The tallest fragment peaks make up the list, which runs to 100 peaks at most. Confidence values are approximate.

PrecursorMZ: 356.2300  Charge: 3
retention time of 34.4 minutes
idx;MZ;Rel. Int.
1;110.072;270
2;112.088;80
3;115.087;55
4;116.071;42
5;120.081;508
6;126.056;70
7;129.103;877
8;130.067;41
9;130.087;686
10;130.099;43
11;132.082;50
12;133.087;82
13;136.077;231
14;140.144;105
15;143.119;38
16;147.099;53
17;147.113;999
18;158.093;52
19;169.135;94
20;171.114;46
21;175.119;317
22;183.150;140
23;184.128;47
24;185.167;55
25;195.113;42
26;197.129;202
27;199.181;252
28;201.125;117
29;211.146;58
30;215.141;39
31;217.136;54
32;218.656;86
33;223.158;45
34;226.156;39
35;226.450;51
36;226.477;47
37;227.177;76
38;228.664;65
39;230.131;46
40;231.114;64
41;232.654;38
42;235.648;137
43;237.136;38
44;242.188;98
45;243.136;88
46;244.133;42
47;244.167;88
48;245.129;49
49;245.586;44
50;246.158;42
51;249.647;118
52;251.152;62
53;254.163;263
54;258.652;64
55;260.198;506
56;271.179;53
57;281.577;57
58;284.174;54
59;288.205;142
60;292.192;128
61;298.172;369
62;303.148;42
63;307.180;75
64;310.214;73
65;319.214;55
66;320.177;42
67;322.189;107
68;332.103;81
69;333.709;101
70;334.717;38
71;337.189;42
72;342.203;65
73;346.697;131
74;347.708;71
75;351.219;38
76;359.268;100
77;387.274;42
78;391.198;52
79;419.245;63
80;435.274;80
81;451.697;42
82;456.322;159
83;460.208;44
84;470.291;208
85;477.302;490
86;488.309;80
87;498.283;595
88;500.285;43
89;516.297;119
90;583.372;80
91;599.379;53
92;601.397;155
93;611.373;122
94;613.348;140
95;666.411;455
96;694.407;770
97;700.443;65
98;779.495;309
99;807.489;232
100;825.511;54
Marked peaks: y1 +K (147.113), y2 +L (260.198), y3 +V (359.268), y4 +P (456.322), y4++ (228.664), y6 +PF (700.443), y8++ +PR (477.302), b2 +LP (211.146), b3++ +R (184.128), b4++ +P (232.654), b5 +F (611.373), b7 +PV (807.489), y1-H2O (129.103), y1-NH3 (130.087), y2-H2O (242.188), b3-H2O++ (175.119), a2 (183.150), a5 (583.372), a7 (779.495), internal PVL (310.214), internal PRPF (498.283), internal PRPFPV (694.407), immonium R-NH3 (112.088), immonium F (120.081)
Plausible peptides: {"LPRPFPVLK": "confident"}
Chemical formula: C53H87N13O10
Explained intensity: 52%
Bond coverage: 8 of 8
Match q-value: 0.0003
Precursor neutral mass: 1065.668 Da
Residues the ladder does not order: none

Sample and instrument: enzyme=trypsin. The data were collected using HCD fragmentation.